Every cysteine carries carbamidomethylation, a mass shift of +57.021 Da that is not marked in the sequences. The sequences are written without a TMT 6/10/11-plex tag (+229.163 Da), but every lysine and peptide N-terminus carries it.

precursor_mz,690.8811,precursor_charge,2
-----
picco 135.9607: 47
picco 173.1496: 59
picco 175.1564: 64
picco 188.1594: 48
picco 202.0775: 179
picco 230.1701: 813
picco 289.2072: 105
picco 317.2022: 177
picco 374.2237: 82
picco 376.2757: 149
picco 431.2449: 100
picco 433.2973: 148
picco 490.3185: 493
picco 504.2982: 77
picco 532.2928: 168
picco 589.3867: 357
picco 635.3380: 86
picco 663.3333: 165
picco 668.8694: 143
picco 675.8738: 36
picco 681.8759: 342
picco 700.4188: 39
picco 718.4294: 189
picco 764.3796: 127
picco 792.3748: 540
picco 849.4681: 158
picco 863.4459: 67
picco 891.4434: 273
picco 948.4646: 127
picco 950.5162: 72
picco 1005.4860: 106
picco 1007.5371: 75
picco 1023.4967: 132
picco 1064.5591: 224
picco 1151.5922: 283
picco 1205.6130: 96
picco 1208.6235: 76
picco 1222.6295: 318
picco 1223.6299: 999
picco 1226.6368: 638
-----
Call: SGGTMEVGGK (99%)
Molecular formula: C52[13C]8H103N13[15N]2O19S
Theoretical neutral mass: 1379.7484 Da
Error: -0.6 ppm
Explained intensity: 63%
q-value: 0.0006
Precursor neutral mass: 1379.748 Da
Peak labels: 376.2757 y1 +K | 433.2973 y2 +G | 490.3185 y3 +G | 589.3867 y4 +V | 718.4294 y5 +E | 849.4681 y6 +M | 950.5162 y7 +T | 1007.5371 y8 +G | 1064.5591 y9 +G | 317.2022 b1 +S | 374.2237 b2 +G | 431.2449 b3 +G | 532.2928 b4 +T | 663.3333 b5 +M | 792.3748 b6 +E | 891.4434 b7 +V | 948.4646 b8 +G | 1005.4860 b9 +G | 700.4188 y5-H2O | 289.2072 a1 | 504.2982 a4 | 635.3380 a5 | 764.3796 a6 | 863.4459 a7 | 681.8759 precursor-H2O++ | 230.1701 intact tag

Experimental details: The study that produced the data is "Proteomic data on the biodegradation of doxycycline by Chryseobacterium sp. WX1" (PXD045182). Derived from Chryseobacterium sp. P567. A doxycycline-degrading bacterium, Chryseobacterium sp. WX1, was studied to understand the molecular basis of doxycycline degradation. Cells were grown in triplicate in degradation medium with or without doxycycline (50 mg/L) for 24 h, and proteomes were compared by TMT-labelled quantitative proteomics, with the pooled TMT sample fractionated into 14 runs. The sample: strain: WX1; material: cells; time: 24 h; medium: doxycycline degradation medium. The protease used was trypsin. Instrument used: Orbitrap Exploris 480. Fragmentation used: HCD.